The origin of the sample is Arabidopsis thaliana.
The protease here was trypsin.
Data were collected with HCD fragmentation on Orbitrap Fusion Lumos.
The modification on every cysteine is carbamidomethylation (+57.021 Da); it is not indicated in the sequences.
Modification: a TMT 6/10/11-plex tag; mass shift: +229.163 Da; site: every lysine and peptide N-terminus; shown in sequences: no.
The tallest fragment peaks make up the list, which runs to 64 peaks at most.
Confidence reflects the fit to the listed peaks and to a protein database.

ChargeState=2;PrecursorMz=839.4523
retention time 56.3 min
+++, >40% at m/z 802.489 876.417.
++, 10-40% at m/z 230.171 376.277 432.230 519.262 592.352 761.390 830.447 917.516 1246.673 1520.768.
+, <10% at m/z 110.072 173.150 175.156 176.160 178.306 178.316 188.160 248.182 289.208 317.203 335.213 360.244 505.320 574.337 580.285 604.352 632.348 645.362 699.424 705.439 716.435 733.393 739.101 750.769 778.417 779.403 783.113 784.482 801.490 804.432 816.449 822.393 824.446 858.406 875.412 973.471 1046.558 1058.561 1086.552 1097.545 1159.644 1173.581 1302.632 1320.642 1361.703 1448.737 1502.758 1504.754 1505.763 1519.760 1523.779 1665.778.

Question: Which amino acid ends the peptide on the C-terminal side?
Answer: Lysine (K).

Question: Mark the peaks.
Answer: y1 (376.277) | y2 (505.320) | y3 (592.352) | y4 (705.439) | y5 (802.489) | y6 (917.516) | y7 (1046.558) | y8 (1159.644) | y9 (1246.673) | y10 (1361.703) | b1 (317.203) | b2 (432.230) | b3 (519.262) | b4 (632.348) | b5 (761.390) | b6 (876.417) | b7 (973.471) | b8 (1086.552) | b9 (1173.581) | b10 (1302.632) | y3-H2O (574.337) | y5-H2O (784.482) | b6-H2O (858.406) | a1 (289.208) | a4 (604.352) | a5 (733.393) | a8 (1058.561) | precursor-H2O++ (830.447) | intact tag (230.171)

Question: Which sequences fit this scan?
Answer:
* SDSLEDPISEK (confident, 99%)

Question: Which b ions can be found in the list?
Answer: b1, b2, b3, b4, b5, b6, b7, b8, b9 and b10.

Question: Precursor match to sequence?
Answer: Expected m/z 839.4510; deviation +1.6 ppm.

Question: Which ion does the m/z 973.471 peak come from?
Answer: What appears at m/z 973.471 is b7, namely the first 7 residues (SDSLEDP), charge 1+.